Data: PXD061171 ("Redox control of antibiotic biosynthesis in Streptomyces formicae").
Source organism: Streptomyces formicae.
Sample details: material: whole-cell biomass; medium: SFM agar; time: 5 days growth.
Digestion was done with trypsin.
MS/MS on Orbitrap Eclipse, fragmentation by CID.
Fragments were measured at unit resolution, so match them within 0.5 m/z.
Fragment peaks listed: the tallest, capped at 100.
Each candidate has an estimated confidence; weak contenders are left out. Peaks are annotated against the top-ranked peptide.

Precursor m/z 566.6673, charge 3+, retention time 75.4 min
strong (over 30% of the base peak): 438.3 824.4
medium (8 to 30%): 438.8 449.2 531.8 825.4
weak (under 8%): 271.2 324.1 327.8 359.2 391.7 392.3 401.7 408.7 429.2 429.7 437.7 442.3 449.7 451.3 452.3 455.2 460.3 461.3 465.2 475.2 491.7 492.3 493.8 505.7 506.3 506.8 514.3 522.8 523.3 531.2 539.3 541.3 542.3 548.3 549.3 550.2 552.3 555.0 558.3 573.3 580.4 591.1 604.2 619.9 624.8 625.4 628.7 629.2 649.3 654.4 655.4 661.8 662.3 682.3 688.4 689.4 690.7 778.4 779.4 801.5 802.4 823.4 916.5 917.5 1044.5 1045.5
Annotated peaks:
y4	460.3
y6 +DL	688.4
y7 +I	801.5
y8 +D	916.5
b2 +[TMTpro]-HV	541.3
b2^2	271.2
b3 +L	654.4
b3^2	327.8
b4^2 +Q	391.7
b5^2 +D	449.2
b6^2 +I	505.7
b2 isotope	542.3
b3 isotope	655.4
y6 isotope	689.4
ID: [TMTpro]-HVLQDIDLTIAR (fairly high)
Chemical formula: C69[13C]7H129N19[15N]2O22 | Theoretical neutral mass: 1696.9797 Da | Error: +0.2 ppm | Cleavages seen: 6 of 11 | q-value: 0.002 | Termini: one end was not made by the enzyme | Residues whose order the peaks leave open: H1-V2, D7-L8, T9-R12